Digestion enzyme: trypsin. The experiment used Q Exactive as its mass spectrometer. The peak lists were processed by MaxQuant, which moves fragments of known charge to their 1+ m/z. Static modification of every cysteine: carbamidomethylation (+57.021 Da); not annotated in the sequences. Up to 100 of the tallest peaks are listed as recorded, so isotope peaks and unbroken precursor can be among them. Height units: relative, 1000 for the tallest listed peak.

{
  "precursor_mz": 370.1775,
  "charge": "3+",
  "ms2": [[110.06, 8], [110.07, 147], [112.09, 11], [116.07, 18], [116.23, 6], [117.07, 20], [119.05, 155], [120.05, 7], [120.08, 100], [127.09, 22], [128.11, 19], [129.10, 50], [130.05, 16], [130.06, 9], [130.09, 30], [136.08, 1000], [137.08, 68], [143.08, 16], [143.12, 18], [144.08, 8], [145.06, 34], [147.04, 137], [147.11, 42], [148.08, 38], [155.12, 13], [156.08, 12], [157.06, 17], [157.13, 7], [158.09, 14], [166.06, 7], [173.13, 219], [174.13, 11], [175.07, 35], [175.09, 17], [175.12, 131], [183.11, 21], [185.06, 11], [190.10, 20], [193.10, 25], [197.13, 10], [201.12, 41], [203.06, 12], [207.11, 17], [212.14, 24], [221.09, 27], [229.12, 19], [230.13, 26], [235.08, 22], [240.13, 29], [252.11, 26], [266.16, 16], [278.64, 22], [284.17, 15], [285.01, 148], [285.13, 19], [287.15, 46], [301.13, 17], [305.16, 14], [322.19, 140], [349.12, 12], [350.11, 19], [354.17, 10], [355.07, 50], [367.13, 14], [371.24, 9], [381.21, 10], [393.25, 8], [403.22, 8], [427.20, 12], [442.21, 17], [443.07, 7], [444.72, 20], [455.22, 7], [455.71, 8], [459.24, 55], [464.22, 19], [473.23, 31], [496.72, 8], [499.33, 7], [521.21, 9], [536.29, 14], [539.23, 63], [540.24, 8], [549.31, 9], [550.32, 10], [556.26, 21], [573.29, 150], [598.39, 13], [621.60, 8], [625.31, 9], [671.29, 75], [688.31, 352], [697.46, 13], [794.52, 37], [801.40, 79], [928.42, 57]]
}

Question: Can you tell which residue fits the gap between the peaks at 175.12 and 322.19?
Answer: Peak-to-peak difference 147.07; matches phenylalanine (F), residue mass 147.07.

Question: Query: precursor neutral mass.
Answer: 1107.511 Da, the result of (m/z minus 1.00728) times 3.

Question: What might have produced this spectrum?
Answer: YGSIDNHFR, 99%

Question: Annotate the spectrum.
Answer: imm H = 110.07, imm R-NH3 = 112.09, int. GS-CO = 117.07, imm F = 120.08, imm Y = 136.08, imm Y M+1 = 137.08, int. GS = 145.06, y1-NH3 = 158.09, int. SI-CO = 173.13, int. SI-CO M+1 = 174.13, y1 = 175.12, int. SI-H2O = 183.11, a2 = 193.10, int. SI = 201.12, b2 = 221.09, int. ID = 229.12, y3++ = 230.13, int. NH = 252.11, y4-NH3++ = 278.64, int. HF = 285.13, y4++ = 287.15, y2-NH3 = 305.16, y2 = 322.19, int. DNH = 367.13, y3-NH3 = 442.21, y7++ = 444.72, y3 = 459.24, y8-H2O++ = 464.22, y8++ = 473.23, y4-NH3 = 556.26, y4 = 573.29, y5-NH3 = 671.29, y5 = 688.31, y6 = 801.40, y8-NH3 = 928.42

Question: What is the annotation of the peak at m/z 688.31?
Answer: m/z 688.31 = y5; the last 5 residues (DNHFR), charge 1+.

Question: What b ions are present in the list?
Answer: b2.

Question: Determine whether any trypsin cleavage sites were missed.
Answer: It has none.